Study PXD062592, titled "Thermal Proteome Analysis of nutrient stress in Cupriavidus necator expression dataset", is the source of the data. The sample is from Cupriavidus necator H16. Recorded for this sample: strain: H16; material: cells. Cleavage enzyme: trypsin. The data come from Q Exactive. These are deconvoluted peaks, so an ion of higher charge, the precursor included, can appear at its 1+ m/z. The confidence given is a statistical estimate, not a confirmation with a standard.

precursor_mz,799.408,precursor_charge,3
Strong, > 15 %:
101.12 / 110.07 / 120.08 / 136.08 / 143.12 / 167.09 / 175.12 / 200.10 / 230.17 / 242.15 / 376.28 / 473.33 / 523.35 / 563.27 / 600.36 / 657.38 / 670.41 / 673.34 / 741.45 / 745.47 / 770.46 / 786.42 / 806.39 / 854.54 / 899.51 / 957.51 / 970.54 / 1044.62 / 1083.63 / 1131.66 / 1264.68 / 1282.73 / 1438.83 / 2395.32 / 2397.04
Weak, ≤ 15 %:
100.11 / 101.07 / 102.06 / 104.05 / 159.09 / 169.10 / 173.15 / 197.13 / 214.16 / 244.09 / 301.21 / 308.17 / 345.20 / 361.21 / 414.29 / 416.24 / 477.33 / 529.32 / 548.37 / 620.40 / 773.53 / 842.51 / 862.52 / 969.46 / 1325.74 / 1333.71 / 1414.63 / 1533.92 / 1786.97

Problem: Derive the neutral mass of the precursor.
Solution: In daltons, 2395.202, from (m/z − 1.00728) × 3.

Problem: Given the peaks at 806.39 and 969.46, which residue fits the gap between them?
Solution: The distance between the peaks is 163.07, which fits the residue mass of tyrosine (Y), 163.06.

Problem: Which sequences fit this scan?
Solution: MSDK(tmt)DYMNEAQLAFFK(tmt) [99%]

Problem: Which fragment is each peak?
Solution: 101.07 Q immonium, 102.06 E immonium, 104.05 M immonium, 120.08 F immonium, 136.08 Y immonium, 230.17 tag ion, 376.28 y1, 523.35 y2, 670.41 y3, 741.45 y4, 806.39 b5, 854.54 y5, 969.46 b6, 1414.63 b10

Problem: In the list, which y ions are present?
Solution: y1, y2, y3, y4 and y5.